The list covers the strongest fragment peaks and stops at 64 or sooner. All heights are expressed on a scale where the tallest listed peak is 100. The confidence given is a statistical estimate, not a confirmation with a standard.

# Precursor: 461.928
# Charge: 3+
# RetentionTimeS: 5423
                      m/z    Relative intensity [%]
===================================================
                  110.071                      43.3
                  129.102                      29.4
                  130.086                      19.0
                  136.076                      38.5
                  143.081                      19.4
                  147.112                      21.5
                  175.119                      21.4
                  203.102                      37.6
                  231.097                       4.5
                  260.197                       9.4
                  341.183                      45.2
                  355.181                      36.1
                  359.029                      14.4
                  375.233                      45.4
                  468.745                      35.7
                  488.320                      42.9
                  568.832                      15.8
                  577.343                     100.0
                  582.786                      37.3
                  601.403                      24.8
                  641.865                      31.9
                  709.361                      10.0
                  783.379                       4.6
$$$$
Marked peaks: 175.12: y1; 375.23: y3; 488.32: y4; 601.40: y5; 577.34: y10²⁺; 641.87: y11²⁺; 231.10: b2; 783.38: b7; 568.83: y10-NH3²⁺; 203.10: a2
Peptide matches:
#1 TENRGPQLILSR | 99%
Formula: C58H102N20O19; Calculated monoisotopic mass: 1382.7630 Da; Cleavages seen: 6 of 11; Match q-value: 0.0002; Observed mass: 1382.762 Da; Order taken from the database: N3-Q7, L10-S11

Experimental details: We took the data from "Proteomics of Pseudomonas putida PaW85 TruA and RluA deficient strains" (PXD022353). The sample was prepared from Pseudomonas putida KT2440. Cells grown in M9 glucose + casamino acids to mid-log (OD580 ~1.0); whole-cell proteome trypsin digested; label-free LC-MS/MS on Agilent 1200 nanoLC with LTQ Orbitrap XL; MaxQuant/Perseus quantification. Recorded for this sample: strain: PaW85 (KT2440 isogenic); material: whole cells; genotype: rluA deletion; medium: M9 glucose + casamino acids; time: mid-log phase. The sample was digested using trypsin. MS used: LTQ Orbitrap XL.